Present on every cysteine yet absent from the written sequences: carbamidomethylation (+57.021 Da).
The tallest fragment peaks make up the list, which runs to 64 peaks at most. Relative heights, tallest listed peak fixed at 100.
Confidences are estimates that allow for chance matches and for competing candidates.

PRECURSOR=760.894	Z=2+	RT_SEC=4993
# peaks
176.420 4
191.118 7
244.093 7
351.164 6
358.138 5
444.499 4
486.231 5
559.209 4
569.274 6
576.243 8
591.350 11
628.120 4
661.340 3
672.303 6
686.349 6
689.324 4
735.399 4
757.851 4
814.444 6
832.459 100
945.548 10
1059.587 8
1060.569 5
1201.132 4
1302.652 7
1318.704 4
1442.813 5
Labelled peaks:
591.350: y5
735.399: y7 +GS
832.459: y8 +P
945.548: y9 +I
1059.587: y10 +N
1302.652: y12 +DQ
576.243: b5
689.324: b6 +I
814.444: y8-H2O
559.209: b5-NH3
672.303: b6-NH3
191.118: a2
244.093: DQ internal
358.138: DQN internal
Peptide call: FADQNIPGSPFTVK (probable)
Mods: none
Chemical formula: C70H105N17O21
Calculated mass: 1519.7671 Da
Intensity explained: 75%
Bonds covered: 6 of 13
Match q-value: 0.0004
Protein: Filamin-A (BV898_02899, A0A1W0X6M3)
Neutral mass: 1519.773 Da
Order taken from the database: F1-A2, D3-Q4, G8-S9, P10-K14

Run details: Organisms in this study: Ramazzottius varieornatus and Hypsibius exemplaris. Experimental condition: material: storage cells; treatment: starved 48 h. Proteolytic enzyme: trypsin. The peptide ions were fragmented by HCD; the mass spectrometer was Orbitrap Exploris 480.